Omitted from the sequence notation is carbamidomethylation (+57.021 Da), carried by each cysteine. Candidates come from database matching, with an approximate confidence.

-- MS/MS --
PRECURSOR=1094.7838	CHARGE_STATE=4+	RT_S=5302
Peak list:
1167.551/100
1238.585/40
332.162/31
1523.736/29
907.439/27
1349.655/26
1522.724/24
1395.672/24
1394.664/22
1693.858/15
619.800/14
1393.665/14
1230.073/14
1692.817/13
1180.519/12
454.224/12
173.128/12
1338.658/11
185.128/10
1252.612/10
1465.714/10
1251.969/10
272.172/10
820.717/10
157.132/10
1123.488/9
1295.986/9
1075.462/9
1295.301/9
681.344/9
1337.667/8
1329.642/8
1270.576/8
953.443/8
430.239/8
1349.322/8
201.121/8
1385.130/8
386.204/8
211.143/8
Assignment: IAM[Oxidation]YEDEITEENTHVEIDPLVILGIGAGVAPYPEHNSAPR
How sure: 90%
Bonds covered: 14 of 39; Neutral mass: 4375.106 Da
Assigned peaks:
y10 1167.551
y11 1238.585
b3 332.162
y15 isotope 1523.736
y8 907.439
y15 1522.724
y13 isotope 1395.672
y13 1394.664
y11(2+) 619.800
y17 1692.817
y8(2+) 454.224
b2 185.128
y14 1465.714
y2 272.172
a2 157.132
b19(2+) 1123.488
y6 681.344
y12 1337.667
y4 430.239
internal-PL 211.143

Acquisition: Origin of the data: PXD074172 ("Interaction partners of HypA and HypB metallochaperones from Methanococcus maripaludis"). The sample was prepared from Methanococcus maripaludis. Conditions of this sample: material: Strep-Tactin affinity-purified protein complexes. Proteins were subjected to digestion with trypsin. MS instrument: Orbitrap Fusion Lumos.